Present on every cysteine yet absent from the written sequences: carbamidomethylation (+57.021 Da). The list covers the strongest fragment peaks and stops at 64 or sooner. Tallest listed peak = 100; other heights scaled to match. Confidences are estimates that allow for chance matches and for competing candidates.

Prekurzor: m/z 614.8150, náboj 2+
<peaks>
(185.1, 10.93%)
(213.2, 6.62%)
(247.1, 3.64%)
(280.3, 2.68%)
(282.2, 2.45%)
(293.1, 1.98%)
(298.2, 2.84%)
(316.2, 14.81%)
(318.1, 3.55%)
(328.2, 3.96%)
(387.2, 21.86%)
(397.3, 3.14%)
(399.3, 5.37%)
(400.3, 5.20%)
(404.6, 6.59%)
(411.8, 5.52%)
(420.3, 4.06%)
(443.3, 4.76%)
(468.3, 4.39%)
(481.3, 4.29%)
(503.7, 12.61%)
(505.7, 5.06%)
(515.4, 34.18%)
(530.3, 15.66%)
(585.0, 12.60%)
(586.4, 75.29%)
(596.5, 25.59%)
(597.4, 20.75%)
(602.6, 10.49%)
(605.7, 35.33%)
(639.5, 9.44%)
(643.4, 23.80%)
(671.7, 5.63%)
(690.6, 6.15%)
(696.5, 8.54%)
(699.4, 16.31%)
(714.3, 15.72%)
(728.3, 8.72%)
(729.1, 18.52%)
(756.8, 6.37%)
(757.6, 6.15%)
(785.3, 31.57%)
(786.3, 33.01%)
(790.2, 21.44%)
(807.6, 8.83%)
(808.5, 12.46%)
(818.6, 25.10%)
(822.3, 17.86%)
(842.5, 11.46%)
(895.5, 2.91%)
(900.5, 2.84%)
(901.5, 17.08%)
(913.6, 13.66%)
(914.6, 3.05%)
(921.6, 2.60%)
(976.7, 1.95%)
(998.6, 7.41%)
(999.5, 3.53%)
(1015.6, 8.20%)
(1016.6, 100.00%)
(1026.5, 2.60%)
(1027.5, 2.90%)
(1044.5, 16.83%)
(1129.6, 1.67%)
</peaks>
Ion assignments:
185.1 y1 +R[+10.0083]
316.2 y2 +M
387.2 y3 +A
515.4 y4 +Q
586.4 y5 +A
699.4 y6 +I
786.3 y7 +S
901.5 y8 +D
1016.6 y9 +D
1129.6 y10 +I
213.2 b2 +VI
328.2 b3 +D
443.3 b4 +D
530.3 b5 +S
643.4 b6 +I
714.3 b7 +A
842.5 b8 +Q
913.6 b9 +A
1044.5 b10 +M
298.2 y2-H2O
998.6 y9-H2O
895.5 b9-H2O
1026.5 b10-H2O
1027.5 b10-NH3
605.7 p-H2O(2+)
914.6 b9+i
Candidates:
- VIDDSIAQAMR[+10.0083], probability 99%
Theoretical neutral mass: 1227.6157 Da
Precursor mass error: -0.2 ppm
Explained intensity: 59%
Bond coverage: 10 of 10
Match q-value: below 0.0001
Source protein: Chorismate synthase (aroC, A6QH17)
Residues: 191-201
Observed mass: 1227.615 Da
Order taken from the database: none

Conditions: The sample was sourced from Staphylococcus aureus subsp. aureus str. Newman. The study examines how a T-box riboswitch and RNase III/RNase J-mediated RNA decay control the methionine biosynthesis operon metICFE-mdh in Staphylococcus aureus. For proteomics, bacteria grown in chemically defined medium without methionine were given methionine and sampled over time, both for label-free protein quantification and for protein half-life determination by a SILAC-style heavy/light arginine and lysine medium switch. Experimental condition: strain: Newman; material: cells; medium: chemically defined medium without methionine; treatment: methionine addition after methionine deprivation; dose: 10 mM methionine. Proteolysis was carried out with trypsin. The fragment scans are low resolution (about ±0.5 m/z).